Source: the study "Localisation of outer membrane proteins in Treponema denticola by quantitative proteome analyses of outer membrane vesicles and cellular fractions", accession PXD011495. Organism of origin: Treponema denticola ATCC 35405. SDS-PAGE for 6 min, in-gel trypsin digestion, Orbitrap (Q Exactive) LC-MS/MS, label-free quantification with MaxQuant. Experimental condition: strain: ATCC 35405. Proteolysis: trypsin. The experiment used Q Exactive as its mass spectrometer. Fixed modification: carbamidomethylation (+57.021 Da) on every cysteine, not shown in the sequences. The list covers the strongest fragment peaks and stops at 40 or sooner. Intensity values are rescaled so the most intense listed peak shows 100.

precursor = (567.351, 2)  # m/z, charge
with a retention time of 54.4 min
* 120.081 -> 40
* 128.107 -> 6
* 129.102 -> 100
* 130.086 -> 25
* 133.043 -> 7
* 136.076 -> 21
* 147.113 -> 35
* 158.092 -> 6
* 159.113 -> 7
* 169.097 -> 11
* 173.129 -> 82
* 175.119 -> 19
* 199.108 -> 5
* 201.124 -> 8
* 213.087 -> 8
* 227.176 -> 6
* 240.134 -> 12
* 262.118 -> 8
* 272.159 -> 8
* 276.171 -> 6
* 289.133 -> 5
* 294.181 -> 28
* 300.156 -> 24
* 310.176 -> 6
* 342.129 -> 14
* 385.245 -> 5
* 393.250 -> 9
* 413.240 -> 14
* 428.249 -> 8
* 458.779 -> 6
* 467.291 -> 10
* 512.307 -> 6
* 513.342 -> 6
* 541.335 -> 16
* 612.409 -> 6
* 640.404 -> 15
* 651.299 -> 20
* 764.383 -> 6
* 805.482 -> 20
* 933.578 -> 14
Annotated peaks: y1 at 147.113, y2 at 294.181, y3 at 393.250, y7 at 805.482, y8 at 933.578, y8^2+ at 467.291, b2 at 201.124, y1-H2O at 129.102, y1-NH3 at 130.086, y2-H2O at 276.171, y8-NH3^2+ at 458.779, a2 at 173.129, LL internal at 227.176, GEL internal at 300.156, GELL internal at 413.240, KGEL internal at 428.249, imm F at 120.081
Top hit: TVKGELLVFK
Estimated confidence: very strong
Elemental formula: C54H92N12O14; Calculated monoisotopic mass: 1132.6856 Da; Matched intensity: 66%; Bonds covered: 5 of 9; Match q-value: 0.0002; From protein: Oligopeptide/dipeptide ABC transporter, periplasmic peptide-binding protein, putative (TDE_0985, Q73P15); Organism: Treponema denticola